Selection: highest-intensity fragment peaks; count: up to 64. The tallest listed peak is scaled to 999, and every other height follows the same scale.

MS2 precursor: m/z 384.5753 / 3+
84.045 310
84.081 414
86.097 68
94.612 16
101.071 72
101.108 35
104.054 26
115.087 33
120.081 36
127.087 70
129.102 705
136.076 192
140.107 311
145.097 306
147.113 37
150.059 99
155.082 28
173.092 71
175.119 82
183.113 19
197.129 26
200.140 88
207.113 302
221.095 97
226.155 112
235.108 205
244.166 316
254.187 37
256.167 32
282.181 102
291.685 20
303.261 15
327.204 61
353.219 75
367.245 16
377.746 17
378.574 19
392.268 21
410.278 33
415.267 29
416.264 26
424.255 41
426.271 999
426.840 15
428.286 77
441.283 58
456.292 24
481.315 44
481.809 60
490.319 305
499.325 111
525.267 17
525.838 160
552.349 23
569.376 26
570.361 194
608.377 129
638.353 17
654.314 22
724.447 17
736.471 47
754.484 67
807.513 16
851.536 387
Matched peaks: {"y7++": 426.271, "y1-H2O+": 129.102, "K-NH3 immonium": 84.081, "y7+": 851.536, "y2+": 244.166, "a2+": 145.097, "y8++": 490.319, "y5+": 570.361, "y9++": 525.838, "internal-PK(+56.03)AAK(+56.03)": 608.377, "y2-H2O+": 226.155, "y4+": 499.325, "internal-PK(+56.03)": 282.181, "internal-AK": 200.140, "y3+": 428.286, "internal-PK(+56.03)A": 353.219, "b2+": 173.092, "y6+": 754.484, "b6++": 327.204, "y8-NH3++": 481.809, "y4-H2O+": 481.315, "internal-PK(+56.03)AA": 424.255, "internal-PK(+56.03)-CO": 254.187, "y1+": 147.113, "K immonium": 101.108, "y3-H2O+": 410.278, "internal-K(+56.03)A": 256.167, "b2-H2O+": 155.082, "b5++": 291.685, "p-H2O+++": 378.574, "y6++": 377.746}
Potential peptides:
* TAKPK(+56.03)AAK(+56.03)PK (very likely, 90%)
Modifications: propionylation on K5 and propionylation on K8
Chemical formula: C53H94N14O14
Monoisotopic mass: 1150.7074 Da
Matched intensity: 68%
Bonds covered: 9 of 9
Source protein: Histone H1.4 (H1-4, P10412)
Organism: Homo sapiens
Measured neutral mass: 1150.704 Da
Order not fixed by the main ion series: none

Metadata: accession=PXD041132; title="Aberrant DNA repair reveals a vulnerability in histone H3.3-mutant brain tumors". The sample analysed here came from Homo sapiens. Sample conditions: strain: U2OS; material: cells (histone gel bands from total extract). The protease used was trypsin. Instrument: Q Exactive HF; fragmentation: HCD.